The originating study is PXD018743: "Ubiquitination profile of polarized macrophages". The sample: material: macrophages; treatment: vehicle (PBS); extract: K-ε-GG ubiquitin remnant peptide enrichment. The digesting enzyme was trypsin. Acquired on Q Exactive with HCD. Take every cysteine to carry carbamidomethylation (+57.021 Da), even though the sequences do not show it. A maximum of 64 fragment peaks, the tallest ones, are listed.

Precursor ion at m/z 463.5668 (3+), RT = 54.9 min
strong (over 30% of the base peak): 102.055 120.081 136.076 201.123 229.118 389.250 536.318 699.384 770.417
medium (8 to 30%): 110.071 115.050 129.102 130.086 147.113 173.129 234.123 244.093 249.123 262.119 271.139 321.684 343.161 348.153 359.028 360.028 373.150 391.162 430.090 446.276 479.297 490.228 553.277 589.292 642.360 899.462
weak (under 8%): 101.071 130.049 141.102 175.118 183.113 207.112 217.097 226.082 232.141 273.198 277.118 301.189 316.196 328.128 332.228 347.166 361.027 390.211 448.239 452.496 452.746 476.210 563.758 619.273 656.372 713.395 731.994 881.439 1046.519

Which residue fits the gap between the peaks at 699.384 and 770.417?
Here the gap is 71.033, a match for alanine (A) with its residue mass of 71.037.

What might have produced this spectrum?
* VENFEAYFK(+114.04)K (prob. 0.99)

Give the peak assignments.
102.055: E immonium
120.081: F immonium
129.102: y(1)-H2O
130.086: y(1)-NH3
136.076: Y immonium
147.113: y(1)
201.123: a(2)
226.082: int EN-H2O
229.118: b(2)
234.123: int NF-CO
244.093: int EN
249.123: int FE-CO
262.119: int NF
277.118: int FE
343.161: b(3)
348.153: int FEA
373.150: int ENF-H2O
389.250: y(2)
390.211: int FK(+114.04)
391.162: int ENF
490.228: b(4)
536.318: y(3)
553.277: int YFK(+114.04)
619.273: b(5)
699.384: y(4)
770.417: y(5)
899.462: y(6)
1046.519: y(7)

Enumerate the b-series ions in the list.
b2, b3, b4 and b5.

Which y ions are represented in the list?
y1, y2, y3, y4, y5, y6 and y7.